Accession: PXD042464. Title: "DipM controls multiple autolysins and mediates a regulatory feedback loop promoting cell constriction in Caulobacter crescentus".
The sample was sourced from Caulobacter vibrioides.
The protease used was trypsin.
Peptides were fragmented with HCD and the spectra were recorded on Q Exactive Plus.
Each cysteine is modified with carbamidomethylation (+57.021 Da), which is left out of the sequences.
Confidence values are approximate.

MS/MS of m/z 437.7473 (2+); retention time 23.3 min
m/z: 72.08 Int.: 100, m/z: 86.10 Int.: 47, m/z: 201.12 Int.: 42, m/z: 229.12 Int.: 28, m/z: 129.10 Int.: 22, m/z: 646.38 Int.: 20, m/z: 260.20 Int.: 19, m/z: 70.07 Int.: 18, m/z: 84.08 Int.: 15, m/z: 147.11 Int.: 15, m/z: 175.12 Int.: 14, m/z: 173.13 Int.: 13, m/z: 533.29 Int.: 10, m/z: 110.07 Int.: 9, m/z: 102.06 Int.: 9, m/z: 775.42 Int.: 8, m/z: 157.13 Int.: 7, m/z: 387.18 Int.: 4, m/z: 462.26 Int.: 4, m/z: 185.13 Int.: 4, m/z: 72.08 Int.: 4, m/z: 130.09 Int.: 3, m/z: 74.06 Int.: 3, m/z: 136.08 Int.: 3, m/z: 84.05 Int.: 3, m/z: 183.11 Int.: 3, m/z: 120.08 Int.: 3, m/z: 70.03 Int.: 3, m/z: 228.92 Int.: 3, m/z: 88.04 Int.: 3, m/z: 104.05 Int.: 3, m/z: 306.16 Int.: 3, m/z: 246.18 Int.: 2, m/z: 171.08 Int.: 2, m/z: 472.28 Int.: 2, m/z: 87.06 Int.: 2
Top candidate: VELASDLK (confident, 99%)
Modifications: none
Elemental formula: C38H67N9O14
Precursor error: -0.8 ppm
Intensity explained: 79%
Bond coverage: 6 of 7
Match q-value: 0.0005
Taxon: Caulobacter vibrioides
Peak annotations:
147.11 y1
260.20 y2
462.26 y4
533.29 y5
646.38 y6
775.42 y7
229.12 b2
129.10 y1-18
130.09 y1-17
201.12 a2
157.13 int LA-28
185.13 int LA
72.08 V immonium
84.05 E-18 immonium
84.08 K-17 immonium
86.10 L/I immonium
88.04 D immonium
102.06 E immonium